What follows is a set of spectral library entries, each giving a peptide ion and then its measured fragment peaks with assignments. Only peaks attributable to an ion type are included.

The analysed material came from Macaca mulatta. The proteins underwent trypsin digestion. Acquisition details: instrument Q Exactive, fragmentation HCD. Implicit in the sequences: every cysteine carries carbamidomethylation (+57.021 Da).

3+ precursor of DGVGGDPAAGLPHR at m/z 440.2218
110.072; 7 imm H,
112.087; 3 imm R-NH3,
115.050; 5 int. GG,
129.102; 35 int. GV-CO,
141.102; 23 int. PA-CO,
145.060; 7 a2,
157.097; 6 int. GV,
169.097; 44 int. PA,
173.056; 36 b2,
175.119; 39 y1,
205.118; 6 y3²⁺,
213.087; 4 int. DP,
230.077; 7 int. GGD,
240.134; 12 int. PAA,
244.129; 16 a3,
272.123; 7 b3,
284.123; 5 int. DPA,
297.155; 5 int. PAAG,
327.127; 4 int. GGDP,
392.201; 7 y3-NH3,
409.231; 93 y3,
409.735; 100 y8²⁺,
467.246; 4 y9²⁺,
524.270; 5 y11²⁺,
579.336; 69 y5,
650.372; 71 y6,
721.406; 28 y7,
818.462; 22 y8
ID confidence: 0.99

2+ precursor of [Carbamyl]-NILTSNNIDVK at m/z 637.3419
129.102; 13 y1-H2O,
130.062; 5 a1,
130.086; 9 y1-NH3,
147.113; 18 y1,
158.056; 100 b1,
187.145; 1 int. LT-CO,
199.180; 5 int. IL-CO,
200.140; 11 int. NI-CO,
201.123; 2 int. ID-CO,
202.083; 1 int. SN,
215.140; 5 int. LT,
227.175; 2 int. IL,
228.134; 6 int. NI,
228.171; 1 y2-H2O,
229.118; 1 int. ID,
243.146; 22 a2,
246.182; 15 y2,
254.112; 1 b2-NH3,
271.140; 77 b2,
328.223; 1 int. ILT,
361.208; 13 y3,
384.225; 10 b3,
417.174; 2 int. TSNN,
467.261; 1 b4-H2O,
474.291; 2 y4,
485.274; 2 b4,
493.268; 4 y9-H2O²⁺,
493.761; 1 y9-NH3²⁺,
549.814; 2 y10-H2O²⁺,
588.337; 2 y5,
702.378; 6 y6,
789.411; 22 y7,
872.442; 4 y8-H2O,
873.433; 2 y8-NH3,
890.458; 53 y8,
986.520; 4 y9-NH3,
1003.542; 25 y9,
1116.619; 2 y10
ID confidence: 0.90

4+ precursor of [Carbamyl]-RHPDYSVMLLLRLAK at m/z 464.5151
104.053; 71 imm M,
129.102; 44 y1-H2O,
130.087; 40 y1-NH3,
136.076; 73 imm Y,
147.113; 34 y1,
169.090; 8 b2²⁺,
200.114; 38 b1,
213.088; 41 int. PD,
251.103; 9 int. YS,
275.129; 100 b4²⁺,
309.178; 18 a2,
320.147; 57 b2-NH3,
337.174; 79 b2,
391.173; 50 b6-H2O²⁺,
400.178; 43 b6²⁺,
440.705; 64 b7-H2O²⁺,
449.712; 21 b7²⁺,
479.319; 15 y8²⁺,
549.255; 15 b4,
562.248; 12 int. PDYSV,
600.416; 67 y5,
713.506; 69 y6,
826.586; 35 y7
ID confidence: 0.85

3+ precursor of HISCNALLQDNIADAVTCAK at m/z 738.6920
101.071; 14 imm Q,
129.102; 40 y1-H2O,
130.087; 15 y1-NH3,
133.043; 13 imm C(cam),
147.113; 19 y1,
306.630; 15 b5²⁺,
342.150; 26 b6²⁺,
357.173; 14 int. LQD,
378.178; 17 y3,
398.697; 17 b7²⁺,
479.227; 41 y4,
612.257; 17 b5,
683.287; 75 b6,
690.337; 20 b12²⁺,
764.354; 44 y7,
766.383; 21 y14²⁺,
796.371; 73 b7,
818.903; 13 b15²⁺,
835.399; 100 y8,
909.458; 16 b8,
910.441; 19 b17-NH3²⁺
ID confidence: 0.99